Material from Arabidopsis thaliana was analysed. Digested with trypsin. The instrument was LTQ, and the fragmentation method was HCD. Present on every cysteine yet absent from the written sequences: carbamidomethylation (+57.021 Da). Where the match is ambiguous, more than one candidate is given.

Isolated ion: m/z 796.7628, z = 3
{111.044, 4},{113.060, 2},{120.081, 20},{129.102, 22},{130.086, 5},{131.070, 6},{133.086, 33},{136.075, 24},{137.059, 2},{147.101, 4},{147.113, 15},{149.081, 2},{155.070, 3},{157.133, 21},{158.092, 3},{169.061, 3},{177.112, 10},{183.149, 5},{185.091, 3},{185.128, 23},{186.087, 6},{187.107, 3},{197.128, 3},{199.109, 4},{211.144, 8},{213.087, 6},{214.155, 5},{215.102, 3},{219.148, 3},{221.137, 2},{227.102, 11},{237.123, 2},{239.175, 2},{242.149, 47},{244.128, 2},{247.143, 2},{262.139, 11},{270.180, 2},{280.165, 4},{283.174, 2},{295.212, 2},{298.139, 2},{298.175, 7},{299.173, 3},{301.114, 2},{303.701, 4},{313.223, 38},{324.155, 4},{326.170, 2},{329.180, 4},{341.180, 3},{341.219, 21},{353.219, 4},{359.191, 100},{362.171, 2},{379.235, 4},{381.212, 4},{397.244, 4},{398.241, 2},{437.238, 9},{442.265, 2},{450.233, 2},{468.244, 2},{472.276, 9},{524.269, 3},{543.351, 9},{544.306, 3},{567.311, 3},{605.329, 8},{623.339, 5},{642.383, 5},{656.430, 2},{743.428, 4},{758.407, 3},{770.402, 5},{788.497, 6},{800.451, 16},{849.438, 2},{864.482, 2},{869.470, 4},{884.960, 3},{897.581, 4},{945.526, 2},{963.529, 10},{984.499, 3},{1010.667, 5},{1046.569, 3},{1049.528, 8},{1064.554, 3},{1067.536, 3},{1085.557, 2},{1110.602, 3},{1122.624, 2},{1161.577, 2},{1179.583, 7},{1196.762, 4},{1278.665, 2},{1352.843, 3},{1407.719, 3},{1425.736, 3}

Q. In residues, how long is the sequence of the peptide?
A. Its length is 23 residues.

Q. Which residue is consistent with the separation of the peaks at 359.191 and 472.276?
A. Between the peaks lies a gap of 113.085, matching leucine or isoleucine (L/I), for which the residue mass is 113.084.

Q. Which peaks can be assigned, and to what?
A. y1+ (147.113) | y2+ (262.139) | y3+ (359.191) | y4+ (472.276) | y6+ (642.383) | y7+ (743.428) | y8+ (800.451) | y10+ (1064.554) | y11+ (1179.583) | y12+ (1278.665) | b2+ (185.128) | b3+ (242.149) | b4+ (341.219) | b6+ (567.311) | b9+ (864.482) | b11+ (1110.602) | y1-H2O+ (129.102) | y1-NH3+ (130.086) | y2-H2O+ (244.128) | y3-H2O+ (341.180) | y10-NH3++ (524.269) | y11-H2O+ (1161.577) | y13-H2O+ (1407.719) | b10-H2O+ (945.526) | a2+ (157.133) | a3+ (214.155) | a4+ (313.223) | PL-CO internal (183.149) | PD-CO internal (185.091) | SV internal (187.107) | VP internal (197.128) | PE-CO internal (199.109) | PL internal (211.144) | PD internal (213.087) | VD internal (215.102) | VF-CO internal (219.148) | PE internal (227.102) | VF internal (247.143) | IGV internal (270.180) | PLS-H2O internal (280.165) | PLS internal (298.175) | PEP internal (324.155) | VPE internal (326.170) | GTGL internal (329.180) | FVD internal (362.171) | PLSV internal (397.244) | PEPL internal (437.238) | PEPLSV internal (623.339) | F immonium (120.081) | Y immonium (136.075)

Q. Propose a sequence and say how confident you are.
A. AIGVPEPLSVFVDTYGTGLIPDK
ID confidence: confident, 99%